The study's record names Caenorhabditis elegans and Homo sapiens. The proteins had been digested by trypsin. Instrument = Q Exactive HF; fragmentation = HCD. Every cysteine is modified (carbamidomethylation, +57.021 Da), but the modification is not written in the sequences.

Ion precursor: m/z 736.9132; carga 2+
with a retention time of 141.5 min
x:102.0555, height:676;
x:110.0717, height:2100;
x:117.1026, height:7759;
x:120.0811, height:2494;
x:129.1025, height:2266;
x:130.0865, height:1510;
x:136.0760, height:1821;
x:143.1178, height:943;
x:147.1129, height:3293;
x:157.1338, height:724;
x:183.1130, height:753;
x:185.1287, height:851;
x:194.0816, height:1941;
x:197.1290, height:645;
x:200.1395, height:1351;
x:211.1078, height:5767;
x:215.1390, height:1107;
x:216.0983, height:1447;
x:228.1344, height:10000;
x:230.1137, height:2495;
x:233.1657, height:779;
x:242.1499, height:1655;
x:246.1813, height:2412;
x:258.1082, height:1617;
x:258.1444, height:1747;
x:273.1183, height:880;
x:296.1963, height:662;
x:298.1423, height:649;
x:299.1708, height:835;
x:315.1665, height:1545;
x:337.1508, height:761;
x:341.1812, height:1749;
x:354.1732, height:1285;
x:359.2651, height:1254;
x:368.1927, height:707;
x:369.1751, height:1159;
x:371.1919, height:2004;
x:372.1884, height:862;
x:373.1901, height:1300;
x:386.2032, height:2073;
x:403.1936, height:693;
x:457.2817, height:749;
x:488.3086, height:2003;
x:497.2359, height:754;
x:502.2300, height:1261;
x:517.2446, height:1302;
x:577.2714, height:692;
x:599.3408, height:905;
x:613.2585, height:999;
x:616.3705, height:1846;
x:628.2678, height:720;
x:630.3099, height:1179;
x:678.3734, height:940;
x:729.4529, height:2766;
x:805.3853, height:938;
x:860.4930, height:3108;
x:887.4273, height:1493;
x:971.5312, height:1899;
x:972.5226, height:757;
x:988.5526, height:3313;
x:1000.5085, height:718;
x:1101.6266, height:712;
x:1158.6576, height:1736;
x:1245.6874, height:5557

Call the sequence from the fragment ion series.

The precursor ion at m/z 736.9132 carries charge 2+, so its neutral mass is 1471.812 Da.

From a start of water plus a proton (19.018), the y ions read from the C-terminal end:
y1 147.1129: +128.0951 = K
y2 246.1813: +99.0684 = V
y3 359.2651: +113.0838 = L/I
y4 488.3086: +129.0435 = E
y5 616.3705: +128.0619 = Q
y6 729.4529: +113.0824 = L/I
y7 860.4930: +131.0401 = M
y8 988.5526: +128.0596 = Q
y9 1101.6266: +113.0740 = L/I
y10 1158.6576: +57.0310 = G
y11 1245.6874: +87.0298 = S
Step from the final y ion to the whole peptide (MH+): 227.13 = maybe A + R, or L/I + N, or Q + V; order not shown

b ions: N-terminus first, starting mass one proton (1.007):
b2 228.1344: +227.1271 = maybe A + R, or L/I + N, or Q + V; order not shown
b3 315.1665: +87.0321 = S
b4 372.1884: +57.0219 = G

These steps get as far as <gap 227.1271>SGLQMLQELVK, leaving the gaps open. I and L are not distinguished.

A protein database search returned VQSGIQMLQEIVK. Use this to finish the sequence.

VQ accounts for the 227.1271 gap (calc. 227.127).
Peptide mass: 1471.807 Da (calculated).

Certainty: 99%
Labelled peaks:
| m/z | ion |
|---|---|
| 147.1129 | y1 |
| 246.1813 | y2 |
| 359.2651 | y3 |
| 488.3086 | y4 |
| 616.3705 | y5 |
| 729.4529 | y6 |
| 860.4930 | y7 |
| 988.5526 | y8 |
| 1101.6266 | y9 |
| 1158.6576 | y10 |
| 1245.6874 | y11 |
| 228.1344 | b2 |
| 315.1665 | b3 |
| 372.1884 | b4 |
| 129.1025 | y1-H2O |
| 130.0865 | y1-NH3 |
| 599.3408 | y5-NH3 |
| 971.5312 | y8-NH3 |
| 678.3734 | y12-H2O²⁺ |
| 211.1078 | b2-NH3 |
| 298.1423 | b3-NH3 |
| 200.1395 | a2 |
| 216.0983 | int QS |
| 230.1137 | int QE-CO |
| 242.1499 | int IQ |
| 258.1082 | int QE |
| 258.1444 | int SGI |
| 273.1183 | int QSG |
| 299.1708 | int GIQ |
| 371.1919 | int LQE |
| 373.1901 | int IQM |
| 386.2032 | int QSGI |
| 502.2300 | int MLQE |
| 102.0555 | immonium E |